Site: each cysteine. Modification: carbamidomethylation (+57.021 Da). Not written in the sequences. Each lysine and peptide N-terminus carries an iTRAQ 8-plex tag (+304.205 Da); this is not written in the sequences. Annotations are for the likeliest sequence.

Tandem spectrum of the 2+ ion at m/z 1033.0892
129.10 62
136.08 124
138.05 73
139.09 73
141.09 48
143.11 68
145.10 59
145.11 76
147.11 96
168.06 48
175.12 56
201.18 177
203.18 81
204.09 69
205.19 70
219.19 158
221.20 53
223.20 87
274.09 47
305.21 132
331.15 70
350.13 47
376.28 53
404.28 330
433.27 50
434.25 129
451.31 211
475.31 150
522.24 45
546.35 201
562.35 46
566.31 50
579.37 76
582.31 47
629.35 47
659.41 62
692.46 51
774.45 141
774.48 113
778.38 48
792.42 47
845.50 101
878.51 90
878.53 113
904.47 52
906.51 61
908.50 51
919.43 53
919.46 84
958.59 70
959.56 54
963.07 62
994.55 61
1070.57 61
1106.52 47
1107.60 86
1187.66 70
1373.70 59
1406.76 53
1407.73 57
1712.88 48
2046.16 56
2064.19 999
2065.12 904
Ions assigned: a1 at 376.28; b1 at 404.28; y1 at 451.31; b2 at 475.31; b3 at 546.35; y2-NH3 at 562.35; y2 at 579.37; y3 at 692.46; b5 at 774.45; b6 at 845.50; y5 at 878.53; b7 at 958.59; y7 at 1107.60; b9 at 1187.66; b11 at 1373.70; y10 at 1406.76
Leading candidate: VAAIDALNDGELQK (0.99)
PTMs: only the fixed ones | Chemical formula: C76[13C]14H153N23[15N]2O29 | Monoisotopic mass: 2064.1676 Da | Error: -1.8 ppm | Share of listed intensity explained: 26% | Observed mass: 2064.164 Da | Residues whose order the peaks leave open: N8-D9, G10-E11

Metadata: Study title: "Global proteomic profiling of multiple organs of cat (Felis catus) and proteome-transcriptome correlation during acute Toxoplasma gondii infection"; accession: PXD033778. Sample species: Felis catus. The sample: time: 7 days post-infection. The protease used was trypsin. Spectra were acquired on TripleTOF 5600.